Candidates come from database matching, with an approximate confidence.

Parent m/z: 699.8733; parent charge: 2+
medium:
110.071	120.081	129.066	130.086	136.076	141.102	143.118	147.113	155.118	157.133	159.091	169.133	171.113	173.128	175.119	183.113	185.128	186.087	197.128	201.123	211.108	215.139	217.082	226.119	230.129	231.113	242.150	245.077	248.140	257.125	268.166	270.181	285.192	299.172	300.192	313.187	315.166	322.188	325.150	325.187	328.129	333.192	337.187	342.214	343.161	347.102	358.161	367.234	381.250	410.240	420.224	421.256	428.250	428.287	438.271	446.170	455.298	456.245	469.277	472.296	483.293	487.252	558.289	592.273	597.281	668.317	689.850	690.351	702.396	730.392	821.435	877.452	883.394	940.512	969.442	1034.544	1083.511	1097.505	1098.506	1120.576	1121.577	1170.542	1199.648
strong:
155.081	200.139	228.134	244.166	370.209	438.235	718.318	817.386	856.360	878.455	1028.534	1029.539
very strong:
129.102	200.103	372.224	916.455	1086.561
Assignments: 147.113 = y1, 372.224 = y3, 487.252 = y4, 558.289 = y5, 718.318 = y6, 817.386 = y7, 916.455 = y8, 1029.539 = y9, 1086.561 = y10, 1199.648 = y11, 129.066 = b2, 200.103 = b3, 313.187 = b4, 370.209 = b5, 483.293 = b6, 129.102 = y1-H2O, 130.086 = y1-NH3, 285.192 = a4, 342.214 = a5, 455.298 = a6, 242.150 = int(ALG), 270.181 = int(GIV), 347.102 = int(C(cam)AD), 446.170 = int(VC(cam)AD)
Shortlist:
- GAALGIVVC(cam)ADPQK [99%]
Formula: C60H103N17O19S | Monoisotopic mass: 1397.7337 Da | Error: -1.2 ppm | Explained intensity: 40% | Bond coverage: 11 of 13 | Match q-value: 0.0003
Probable co-eluting peptide: NLSSLYQSGDWK (2+), giving 228.134 = b2, 315.166 = b3, 333.192 = y2, 592.273 = y5, 883.394 = y7, 1083.511 = y9, 1170.542 = y10

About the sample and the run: Protease: trypsin. The peptide ions were fragmented by HCD; the mass spectrometer was Orbitrap Exploris 480.